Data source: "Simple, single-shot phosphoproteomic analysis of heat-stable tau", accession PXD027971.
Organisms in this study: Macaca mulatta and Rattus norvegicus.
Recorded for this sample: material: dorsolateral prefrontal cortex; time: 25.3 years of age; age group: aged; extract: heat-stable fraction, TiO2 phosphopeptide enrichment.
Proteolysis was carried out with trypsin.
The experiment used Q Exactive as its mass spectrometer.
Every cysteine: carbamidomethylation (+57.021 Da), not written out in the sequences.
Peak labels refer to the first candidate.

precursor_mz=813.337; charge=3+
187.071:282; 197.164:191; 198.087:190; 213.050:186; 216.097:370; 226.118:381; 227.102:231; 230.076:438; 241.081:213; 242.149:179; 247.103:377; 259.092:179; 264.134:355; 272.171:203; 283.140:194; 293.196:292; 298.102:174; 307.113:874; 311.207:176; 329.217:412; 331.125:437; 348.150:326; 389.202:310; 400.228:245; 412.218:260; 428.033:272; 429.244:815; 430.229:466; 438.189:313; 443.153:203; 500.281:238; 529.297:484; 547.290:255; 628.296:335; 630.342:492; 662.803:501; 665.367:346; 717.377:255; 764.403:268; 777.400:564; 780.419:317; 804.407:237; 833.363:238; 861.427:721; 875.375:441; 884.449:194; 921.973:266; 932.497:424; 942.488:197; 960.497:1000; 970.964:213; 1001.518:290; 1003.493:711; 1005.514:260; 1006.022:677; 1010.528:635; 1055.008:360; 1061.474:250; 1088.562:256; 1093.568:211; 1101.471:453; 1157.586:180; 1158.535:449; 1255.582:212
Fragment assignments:
| m/z | ion |
|---|---|
| 247.103 | y2 +NN |
| 348.150 | y3 +T |
| 430.229 | b4 |
| 529.297 | b5 +V |
| 630.342 | b6 +T |
| 717.377 | b7 +S |
| 804.407 | b8 +S |
| 861.427 | b9 +G |
| 960.497 | b10 +V |
| 1088.562 | b11 +Q |
| 230.076 | y2-NH3 |
| 331.125 | y3-NH3 |
| 412.218 | b4-H2O |
| 942.488 | b10-H2O |
| 1157.586 | b12-H3PO4 |
| 932.497 | a10 |
Assignment: KVSDVTSSGVQS(ph)FDEEEGETNN
How sure: very high
Lower-ranked matches: none in contention
Modifications: phosphorylation on S12
Calculated mass: 2436.9806 Da
Intensity explained: 29%
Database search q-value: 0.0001
Neutral mass: 2436.989 Da
Residues the ladder does not order: K1-D4, S12-E19